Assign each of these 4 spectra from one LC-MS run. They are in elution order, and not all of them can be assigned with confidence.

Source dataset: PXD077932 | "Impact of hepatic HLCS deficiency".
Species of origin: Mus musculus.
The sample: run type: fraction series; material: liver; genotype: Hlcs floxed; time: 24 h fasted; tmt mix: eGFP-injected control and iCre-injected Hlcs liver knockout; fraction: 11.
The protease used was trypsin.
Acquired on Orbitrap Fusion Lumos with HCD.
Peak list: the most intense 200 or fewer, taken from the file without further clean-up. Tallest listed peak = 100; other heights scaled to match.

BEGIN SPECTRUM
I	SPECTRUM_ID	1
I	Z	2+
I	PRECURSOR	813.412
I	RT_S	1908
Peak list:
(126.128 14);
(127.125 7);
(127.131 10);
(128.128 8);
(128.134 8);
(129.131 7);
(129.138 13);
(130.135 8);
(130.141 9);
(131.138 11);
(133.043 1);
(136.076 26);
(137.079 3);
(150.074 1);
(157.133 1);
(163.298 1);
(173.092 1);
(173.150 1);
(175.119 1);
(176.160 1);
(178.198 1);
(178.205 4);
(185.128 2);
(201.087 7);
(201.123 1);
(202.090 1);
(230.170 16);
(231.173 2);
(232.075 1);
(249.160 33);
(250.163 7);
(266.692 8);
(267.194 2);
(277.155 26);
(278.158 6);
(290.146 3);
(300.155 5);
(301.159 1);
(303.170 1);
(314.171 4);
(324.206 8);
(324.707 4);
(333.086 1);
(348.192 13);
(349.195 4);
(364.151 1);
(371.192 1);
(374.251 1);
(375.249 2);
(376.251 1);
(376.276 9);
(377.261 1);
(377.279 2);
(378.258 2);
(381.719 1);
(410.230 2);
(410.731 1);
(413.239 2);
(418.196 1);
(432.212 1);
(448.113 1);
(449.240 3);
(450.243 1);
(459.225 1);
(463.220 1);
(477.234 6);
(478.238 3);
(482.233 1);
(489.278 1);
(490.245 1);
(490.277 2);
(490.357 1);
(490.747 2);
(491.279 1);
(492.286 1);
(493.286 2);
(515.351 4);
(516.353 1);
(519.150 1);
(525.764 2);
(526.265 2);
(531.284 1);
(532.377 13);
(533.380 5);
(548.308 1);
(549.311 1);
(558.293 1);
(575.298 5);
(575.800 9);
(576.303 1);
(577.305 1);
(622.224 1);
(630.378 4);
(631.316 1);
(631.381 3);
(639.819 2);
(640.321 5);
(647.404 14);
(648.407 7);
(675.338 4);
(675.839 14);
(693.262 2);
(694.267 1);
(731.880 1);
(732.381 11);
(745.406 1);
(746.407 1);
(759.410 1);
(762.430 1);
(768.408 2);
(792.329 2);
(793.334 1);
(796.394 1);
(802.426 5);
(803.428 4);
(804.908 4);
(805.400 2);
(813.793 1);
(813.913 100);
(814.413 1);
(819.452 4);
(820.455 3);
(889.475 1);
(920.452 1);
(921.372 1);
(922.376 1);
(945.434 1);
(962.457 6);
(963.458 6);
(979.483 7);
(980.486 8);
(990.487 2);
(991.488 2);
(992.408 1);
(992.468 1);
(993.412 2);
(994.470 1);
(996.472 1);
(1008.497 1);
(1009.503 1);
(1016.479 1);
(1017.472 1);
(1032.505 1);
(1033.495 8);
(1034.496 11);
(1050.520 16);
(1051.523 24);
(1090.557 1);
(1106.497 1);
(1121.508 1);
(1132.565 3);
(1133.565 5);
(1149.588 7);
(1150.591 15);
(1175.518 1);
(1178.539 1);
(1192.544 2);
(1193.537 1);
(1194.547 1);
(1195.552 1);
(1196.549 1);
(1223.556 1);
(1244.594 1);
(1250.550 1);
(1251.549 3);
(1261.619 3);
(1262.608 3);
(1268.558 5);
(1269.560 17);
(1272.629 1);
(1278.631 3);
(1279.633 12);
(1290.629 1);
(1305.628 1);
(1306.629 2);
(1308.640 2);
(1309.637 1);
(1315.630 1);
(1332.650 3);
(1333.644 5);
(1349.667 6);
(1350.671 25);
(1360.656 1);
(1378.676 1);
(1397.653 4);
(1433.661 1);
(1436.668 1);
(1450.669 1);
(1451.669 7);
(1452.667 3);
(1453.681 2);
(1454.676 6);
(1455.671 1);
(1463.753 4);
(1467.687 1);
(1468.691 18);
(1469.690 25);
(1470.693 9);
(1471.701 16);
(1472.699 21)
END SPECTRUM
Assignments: 126.128 is reporter ion | 127.125 is reporter ion | 127.131 is reporter ion | 128.128 is reporter ion | 128.134 is reporter ion | 129.131 is reporter ion | 129.138 is reporter ion | 130.135 is reporter ion | 130.141 is reporter ion | 131.138 is reporter ion | 133.043 is imm C(cam) | 136.076 is imm Y | 137.079 is imm Y+i | 230.170 is whole tag | 231.173 is whole tag+i | 249.160 is a2 | 250.163 is a2+i | 277.155 is b2 | 278.158 is b2+i | 300.155 is internal AEV | 301.159 is internal AEV+i | 314.171 is internal LAE | 333.086 is internal C(+57.02)GD | 348.192 is b3 | 349.195 is b3+i | 371.192 is internal AEVA | 376.276 is y1 | 377.279 is y1+i | 413.239 is internal LAEV | 448.113 is internal C(+57.02)GDD | 449.240 is a4 | 450.243 is a4+i | 459.225 is b4-18 | 477.234 is b4 | 478.238 is b4+i | 490.245 is y6^2 | 490.747 is y6^2+i | 515.351 is y2-17 | 516.353 is y2-17+i | 525.764 is y7^2 | 526.265 is y7^2+i | 532.377 is y2 | 533.380 is y2+i | 558.293 is b5-18 | 575.298 is y8^2 | 630.378 is y3-17 | 631.381 is y3-17+i | 639.819 is y9^2 | 647.404 is y3 | 648.407 is y3+i | 675.338 is y10^2 | 731.880 is y11^2 | 745.406 is y4-17 | 746.407 is y4-17+i | 762.430 is y4 | 802.426 is y5-17 | 803.428 is y5-17+i | 819.452 is y5 | 820.455 is y5+i | 962.457 is y6-17 | 963.458 is y6-17+i | 979.483 is y6 | 980.486 is y6+i | 1032.505 is y7-18 | 1033.495 is y7-17 | 1050.520 is y7 | 1132.565 is y8-17 | 1149.588 is y8 | 1250.550 is b11 | 1278.631 is y9 | 1332.650 is y10-17 | 1333.644 is y10-17+i | 1349.667 is y10
ID: YLAEVAC(+57.02)GDDRK(+229.16)
Confidence: very high
Modified residues: carbamidomethylation on C7 and a TMT 6/10/11-plex tag on K12; Calculated mass: 1624.8082 Da; Share of listed intensity explained: 46%; Bond coverage: 11 of 11; Protein match: 14-3-3 protein theta (Ywhaq, P68254); Protein's organism: Mus musculus; Measured neutral mass: 1624.809 Da

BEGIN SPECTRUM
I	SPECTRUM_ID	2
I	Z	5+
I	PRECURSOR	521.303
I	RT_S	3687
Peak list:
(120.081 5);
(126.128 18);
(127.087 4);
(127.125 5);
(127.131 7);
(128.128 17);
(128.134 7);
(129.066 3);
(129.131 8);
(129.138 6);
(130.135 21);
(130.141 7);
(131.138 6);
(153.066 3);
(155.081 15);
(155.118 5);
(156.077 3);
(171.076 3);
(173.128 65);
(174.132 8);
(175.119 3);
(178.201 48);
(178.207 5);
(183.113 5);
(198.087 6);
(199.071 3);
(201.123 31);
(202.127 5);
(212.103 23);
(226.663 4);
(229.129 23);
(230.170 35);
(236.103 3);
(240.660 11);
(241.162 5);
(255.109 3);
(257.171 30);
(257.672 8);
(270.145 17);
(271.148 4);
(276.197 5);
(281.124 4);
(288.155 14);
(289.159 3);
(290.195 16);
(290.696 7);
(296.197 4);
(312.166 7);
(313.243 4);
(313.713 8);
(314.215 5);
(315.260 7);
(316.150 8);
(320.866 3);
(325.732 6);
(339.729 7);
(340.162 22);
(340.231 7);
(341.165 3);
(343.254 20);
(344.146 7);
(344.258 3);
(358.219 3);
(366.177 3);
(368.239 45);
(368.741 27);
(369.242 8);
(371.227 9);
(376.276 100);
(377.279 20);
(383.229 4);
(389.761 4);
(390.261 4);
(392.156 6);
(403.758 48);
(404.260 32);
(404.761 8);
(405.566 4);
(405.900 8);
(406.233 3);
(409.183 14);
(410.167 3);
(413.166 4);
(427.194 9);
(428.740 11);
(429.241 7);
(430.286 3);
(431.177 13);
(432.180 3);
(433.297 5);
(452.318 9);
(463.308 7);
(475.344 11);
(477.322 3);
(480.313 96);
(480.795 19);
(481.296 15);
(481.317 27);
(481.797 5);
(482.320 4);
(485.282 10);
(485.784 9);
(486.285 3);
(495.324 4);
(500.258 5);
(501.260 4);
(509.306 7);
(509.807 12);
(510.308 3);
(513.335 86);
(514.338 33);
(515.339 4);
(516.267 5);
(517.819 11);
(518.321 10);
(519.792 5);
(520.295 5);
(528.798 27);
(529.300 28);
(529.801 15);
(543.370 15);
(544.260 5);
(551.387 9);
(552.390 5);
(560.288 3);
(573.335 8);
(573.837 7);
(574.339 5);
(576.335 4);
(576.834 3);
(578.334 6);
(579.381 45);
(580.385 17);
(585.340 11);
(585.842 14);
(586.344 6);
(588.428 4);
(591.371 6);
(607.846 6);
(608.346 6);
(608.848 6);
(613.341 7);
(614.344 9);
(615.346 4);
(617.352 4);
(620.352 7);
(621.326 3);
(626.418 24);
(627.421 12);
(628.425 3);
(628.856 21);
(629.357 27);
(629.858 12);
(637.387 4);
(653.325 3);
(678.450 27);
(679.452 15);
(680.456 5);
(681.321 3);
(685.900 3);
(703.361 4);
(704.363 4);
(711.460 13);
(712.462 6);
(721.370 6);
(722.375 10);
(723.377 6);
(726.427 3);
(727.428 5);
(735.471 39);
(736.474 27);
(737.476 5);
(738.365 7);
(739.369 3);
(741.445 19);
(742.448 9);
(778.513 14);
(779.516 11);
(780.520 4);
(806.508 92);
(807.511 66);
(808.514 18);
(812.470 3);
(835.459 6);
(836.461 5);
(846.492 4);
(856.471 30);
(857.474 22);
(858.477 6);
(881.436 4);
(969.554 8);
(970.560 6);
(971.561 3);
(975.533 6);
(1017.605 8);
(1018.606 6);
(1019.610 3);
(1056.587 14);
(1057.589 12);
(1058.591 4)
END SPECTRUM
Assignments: 126.128 is reporter ion | 127.087 is internal PG-28 | 127.125 is reporter ion | 127.131 is reporter ion | 128.128 is reporter ion | 128.134 is reporter ion | 129.066 is internal GA | 129.131 is reporter ion | 129.138 is reporter ion | 130.135 is reporter ion | 130.141 is reporter ion | 131.138 is reporter ion | 155.081 is internal PG | 173.128 is internal SL-28 | 174.132 is internal SL-28+i | 183.113 is internal SL-18 | 201.123 is internal SL | 202.127 is internal SL+i | 212.103 is internal PGG | 230.170 is whole tag | 240.660 is b2^2 | 241.162 is b2^2+i | 257.171 is y2^2 | 257.672 is y2^2+i | 270.145 is internal SLS-18 | 271.148 is internal SLS-18+i | 288.155 is internal SLS | 289.159 is internal SLS+i | 290.195 is b3^2 | 290.696 is b3^2+i | 313.713 is y3^2 | 314.215 is y3^2+i | 315.260 is a1 | 316.150 is internal SLD | 339.729 is b4^2 | 340.162 is internal PGGQ | 340.231 is b4^2+i | 341.165 is internal PGGQ+i | 343.254 is b1 | 344.146 is internal LDD | 344.258 is b1+i | 366.177 is internal DLH | 368.239 is b5^2 | 368.741 is b5^2+i | 369.242 is b5^2+2i | 371.227 is y4^2 | 376.276 is y1 | 377.279 is y1+i | 403.758 is b6^2 | 404.260 is b6^2+i | 404.761 is b6^2+2i | 427.194 is internal PGGQS | 428.740 is y5^2 | 429.241 is y5^2+i | 431.177 is internal SLDD | 432.180 is internal SLDD+i | 452.318 is a2 | 480.313 is b2 | 480.795 is b8^2 | 481.296 is b8^2+i | 481.317 is b2+i | 481.797 is b8^2+2i | 482.320 is b2+2i | 485.282 is y6^2 | 485.784 is y6^2+i | 486.285 is y6^2+2i | 495.324 is y2-18 | 509.306 is b9^2 | 509.807 is b9^2+i | 510.308 is b9^2+2i | 513.335 is y2 | 514.338 is y2+i | 515.339 is y2+2i | 528.798 is y7^2 | 529.300 is y7^2+i | 529.801 is y7^2+2i | 551.387 is a3 | 552.390 is a3+i | 573.335 is b10^2 | 573.837 is b10^2+i | 574.339 is b10^2+2i | 576.335 is y8-18^2 | 576.834 is y8-18^2+i | 579.381 is b3 | 580.385 is b3+i | 585.340 is y8^2 | 585.842 is y8^2+i | 586.344 is y8^2+2i | 607.846 is b11-18^2 | 608.346 is b11-18^2+i | 608.848 is b11-18^2+2i | 626.418 is y3 | 627.421 is y3+i | 628.425 is y3+2i | 628.856 is y9^2 | 629.357 is y9^2+i | 629.858 is y9^2+2i | 678.450 is b4 | 679.452 is b4+i | 680.456 is b4+2i | 735.471 is b5 | 736.474 is b5+i | 737.476 is b5+2i | 741.445 is y4 | 742.448 is y4+i | 778.513 is a6 | 779.516 is a6+i | 780.520 is a6+2i | 806.508 is b6 | 807.511 is b6+i | 808.514 is b6+2i | 856.471 is y5 | 857.474 is y5+i | 858.477 is y5+2i | 969.554 is y6 | 970.560 is y6+i | 971.561 is y6+2i | 1017.605 is b9 | 1018.606 is b9+i | 1019.610 is b9+2i | 1056.587 is y7 | 1057.589 is y7+i | 1058.591 is y7+2i
ID: (+229.16)-LHVVGAPGGQSLSLSLDDLHK(+229.16) selected as M+1
Confidence: very high
Modified residues: a TMT 6/10/11-plex tag on the N-terminus and a TMT 6/10/11-plex tag on K21; Calculated mass: 2600.4692 Da; Share of listed intensity explained: 81%; Bond coverage: 18 of 20; Protein match: Sulfite oxidase, mitochondrial (Suox, Q8R086); Protein's organism: Mus musculus; Measured neutral mass: 2601.479 Da (M+1 peak)

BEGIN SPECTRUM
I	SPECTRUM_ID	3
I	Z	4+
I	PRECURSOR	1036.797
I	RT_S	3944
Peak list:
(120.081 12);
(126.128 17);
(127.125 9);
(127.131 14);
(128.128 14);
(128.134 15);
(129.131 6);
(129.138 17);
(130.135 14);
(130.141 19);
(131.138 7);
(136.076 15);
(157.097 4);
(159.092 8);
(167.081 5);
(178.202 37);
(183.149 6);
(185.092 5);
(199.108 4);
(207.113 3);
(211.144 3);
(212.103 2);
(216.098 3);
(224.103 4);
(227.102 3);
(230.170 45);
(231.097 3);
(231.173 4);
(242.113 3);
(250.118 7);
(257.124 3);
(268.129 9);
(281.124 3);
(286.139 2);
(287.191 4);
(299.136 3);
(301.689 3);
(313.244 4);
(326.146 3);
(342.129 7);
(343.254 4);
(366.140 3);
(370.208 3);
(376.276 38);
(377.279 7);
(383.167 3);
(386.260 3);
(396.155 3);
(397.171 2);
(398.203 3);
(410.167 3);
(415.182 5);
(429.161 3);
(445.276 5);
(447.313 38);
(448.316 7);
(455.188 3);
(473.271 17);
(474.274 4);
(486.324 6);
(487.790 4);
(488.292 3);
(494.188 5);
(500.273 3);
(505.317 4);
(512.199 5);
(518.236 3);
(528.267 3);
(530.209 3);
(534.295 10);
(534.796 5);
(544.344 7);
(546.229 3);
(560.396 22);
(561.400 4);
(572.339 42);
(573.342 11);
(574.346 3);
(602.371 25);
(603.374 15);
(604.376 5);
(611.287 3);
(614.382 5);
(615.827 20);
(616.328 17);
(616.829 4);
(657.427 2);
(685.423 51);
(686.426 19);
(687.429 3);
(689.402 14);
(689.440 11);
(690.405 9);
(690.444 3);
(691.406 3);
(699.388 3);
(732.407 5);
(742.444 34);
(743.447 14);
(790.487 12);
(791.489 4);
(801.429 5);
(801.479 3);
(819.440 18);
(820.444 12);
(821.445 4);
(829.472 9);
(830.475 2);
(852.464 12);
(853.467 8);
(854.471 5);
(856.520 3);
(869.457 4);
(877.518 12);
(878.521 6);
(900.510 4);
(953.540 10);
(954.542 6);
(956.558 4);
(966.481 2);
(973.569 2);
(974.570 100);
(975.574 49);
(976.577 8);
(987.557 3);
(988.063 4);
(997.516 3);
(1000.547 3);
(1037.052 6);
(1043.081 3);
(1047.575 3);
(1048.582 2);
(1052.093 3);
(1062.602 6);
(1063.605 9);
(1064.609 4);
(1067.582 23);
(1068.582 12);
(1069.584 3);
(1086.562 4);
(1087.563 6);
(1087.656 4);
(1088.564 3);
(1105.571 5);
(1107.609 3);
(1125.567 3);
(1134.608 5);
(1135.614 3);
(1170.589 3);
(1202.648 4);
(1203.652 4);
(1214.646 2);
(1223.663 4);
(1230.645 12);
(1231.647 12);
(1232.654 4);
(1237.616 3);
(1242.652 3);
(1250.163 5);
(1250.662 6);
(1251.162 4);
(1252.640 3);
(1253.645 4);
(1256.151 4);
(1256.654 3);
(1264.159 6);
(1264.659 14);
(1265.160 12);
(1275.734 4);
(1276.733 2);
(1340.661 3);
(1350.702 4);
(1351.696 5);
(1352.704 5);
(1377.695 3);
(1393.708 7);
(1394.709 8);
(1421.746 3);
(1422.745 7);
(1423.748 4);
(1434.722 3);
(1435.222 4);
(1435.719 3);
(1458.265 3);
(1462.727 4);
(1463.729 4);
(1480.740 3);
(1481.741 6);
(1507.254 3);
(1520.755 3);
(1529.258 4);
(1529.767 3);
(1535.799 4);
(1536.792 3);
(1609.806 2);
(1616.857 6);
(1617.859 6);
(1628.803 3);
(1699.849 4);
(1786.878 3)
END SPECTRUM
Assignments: 120.081 is imm F | 126.128 is reporter ion | 127.125 is reporter ion | 127.131 is reporter ion | 128.128 is reporter ion | 128.134 is reporter ion | 129.131 is reporter ion | 129.138 is reporter ion | 130.135 is reporter ion | 130.141 is reporter ion | 131.138 is reporter ion | 136.076 is imm Y | 157.097 is internal PS-28 | 159.092 is imm W | 167.081 is internal PS-18 | 183.149 is internal IP-28 | 185.092 is internal PS | 199.108 is internal PE-28 | 211.144 is internal IP | 212.103 is internal PN | 216.098 is internal SQ | 227.102 is internal PE | 230.170 is whole tag | 231.097 is internal TE | 231.173 is whole tag+i | 257.124 is internal QQ | 268.129 is internal PST-18 | 286.139 is internal PST | 287.191 is b1 | 326.146 is internal PNN | 342.129 is internal PED | 376.276 is y1 | 377.279 is y1+i | 383.167 is internal GPNN | 415.182 is internal PSTE | 429.161 is internal PEDS | 445.276 is a2 | 447.313 is y2 | 448.316 is y2+i | 473.271 is b2 | 474.274 is b2+i | 486.324 is internal QK(+229.16) | 487.790 is y7^2 | 488.292 is y7^2+i | 528.267 is internal PSTEL | 530.209 is internal PEDST | 544.344 is a3 | 560.396 is y3 | 561.400 is y3+i | 572.339 is b3 | 573.342 is b3+i | 574.346 is b3+2i | 614.382 is internal QQK(+229.16) | 657.427 is a4 | 685.423 is b4 | 686.426 is b4+i | 687.429 is b4+2i | 689.440 is y4 | 690.444 is y4+i | 699.388 is internal K(+229.16)PED | 742.444 is b5 | 743.447 is b5+i | 790.487 is y5 | 791.489 is y5+i | 877.518 is y6 | 878.521 is y6+i | 953.540 is b7 | 954.542 is b7+i | 956.558 is y7-18 | 974.570 is y7 | 975.574 is y7+i | 976.577 is y7+2i | 987.557 is y14^2 | 988.063 is y14^2+i | 1043.081 is y15-17^2 | 1067.582 is b8 | 1068.582 is b8+i | 1069.584 is b8+2i | 1087.656 is y8 | 1202.648 is a9 | 1203.652 is a9+i | 1214.646 is y18-17^2 | 1230.645 is b9 | 1231.647 is b9+i | 1232.654 is b9+2i | 1250.163 is y19-17^2 | 1250.662 is y19-17^2+i | 1251.162 is y19-17^2+2i | 1264.159 is b18^2 | 1264.659 is b18^2+i | 1265.160 is b18^2+2i | 1275.734 is y10 | 1276.733 is y10+i | 1393.708 is b10 | 1394.709 is b10+i | 1434.722 is b21^2 | 1435.222 is b21^2+i | 1435.719 is b21^2+2i | 1462.727 is b11-18 | 1463.729 is b11-18+i | 1480.740 is b11 | 1481.741 is b11+i | 1609.806 is b12-18 | 1616.857 is y13 | 1617.859 is y13+i
ID: (+229.16)-GWVLGPNNYYSFASQQQK(+229.16)PEDSTIPSTELAK(+229.16) selected as M+1
Confidence: moderate
Measured neutral mass: 4143.159 Da (M+1 peak)

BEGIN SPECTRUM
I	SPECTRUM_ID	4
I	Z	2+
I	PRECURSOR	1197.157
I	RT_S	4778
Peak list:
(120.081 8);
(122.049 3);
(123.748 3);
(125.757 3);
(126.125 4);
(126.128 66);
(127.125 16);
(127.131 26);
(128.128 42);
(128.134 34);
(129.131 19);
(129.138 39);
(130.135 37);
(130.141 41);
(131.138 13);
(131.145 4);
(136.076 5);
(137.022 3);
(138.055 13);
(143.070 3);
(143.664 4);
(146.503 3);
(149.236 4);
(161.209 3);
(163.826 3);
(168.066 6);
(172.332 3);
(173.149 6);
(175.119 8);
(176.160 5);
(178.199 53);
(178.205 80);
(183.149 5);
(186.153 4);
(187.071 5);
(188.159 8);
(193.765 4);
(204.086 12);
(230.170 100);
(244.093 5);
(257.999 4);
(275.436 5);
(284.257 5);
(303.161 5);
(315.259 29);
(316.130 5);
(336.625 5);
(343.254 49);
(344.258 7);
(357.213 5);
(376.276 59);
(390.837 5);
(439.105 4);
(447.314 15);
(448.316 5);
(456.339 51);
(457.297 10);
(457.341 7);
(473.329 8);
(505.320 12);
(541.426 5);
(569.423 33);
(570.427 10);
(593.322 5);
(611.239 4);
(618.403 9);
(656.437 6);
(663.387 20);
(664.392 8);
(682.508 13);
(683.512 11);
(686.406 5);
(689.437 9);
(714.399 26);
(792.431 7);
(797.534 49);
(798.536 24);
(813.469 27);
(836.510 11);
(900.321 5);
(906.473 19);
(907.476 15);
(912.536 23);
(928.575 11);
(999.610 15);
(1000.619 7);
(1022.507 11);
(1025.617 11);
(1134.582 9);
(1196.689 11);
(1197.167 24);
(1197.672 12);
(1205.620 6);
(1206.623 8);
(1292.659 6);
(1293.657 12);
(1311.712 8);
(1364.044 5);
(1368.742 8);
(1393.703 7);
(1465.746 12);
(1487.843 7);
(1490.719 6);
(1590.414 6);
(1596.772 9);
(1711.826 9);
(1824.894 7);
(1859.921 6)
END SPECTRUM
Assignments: 126.125 is reporter ion | 126.128 is reporter ion | 127.125 is reporter ion | 127.131 is reporter ion | 128.128 is reporter ion | 128.134 is reporter ion | 129.131 is reporter ion | 129.138 is reporter ion | 130.135 is reporter ion | 130.141 is reporter ion | 131.138 is reporter ion | 131.145 is reporter ion | 230.170 is whole tag | 315.259 is a1 | 343.254 is b1 | 344.258 is b1+i | 376.276 is y1 | 447.314 is y2 | 448.316 is y2+i | 456.339 is b2 | 457.341 is b2+i | 541.426 is a3 | 569.423 is b3 | 570.427 is b3+i | 663.387 is y4 | 664.392 is y4+i | 682.508 is b4 | 683.512 is b4+i | 792.431 is y5 | 797.534 is b5 | 798.536 is b5+i | 906.473 is y6 | 907.476 is y6+i | 928.575 is b6 | 999.610 is b7 | 1000.619 is b7+i | 1134.582 is y8 | 1205.620 is y9 | 1206.623 is y9+i | 1292.659 is y10 | 1293.657 is y10+i | 1393.703 is y11
ID: (+229.16)-ILLLDMATSALDNESEAK(+229.16) selected as M+1
Confidence: very high
Modified residues: a TMT 6/10/11-plex tag on the N-terminus and a TMT 6/10/11-plex tag on K18; Calculated mass: 2391.2973 Da; Share of listed intensity explained: 61%; Bond coverage: 15 of 17; Protein match: Bile salt export pump (Abcb11, Q9QY30); Protein's organism: Mus musculus; Measured neutral mass: 2392.299 Da (M+1 peak)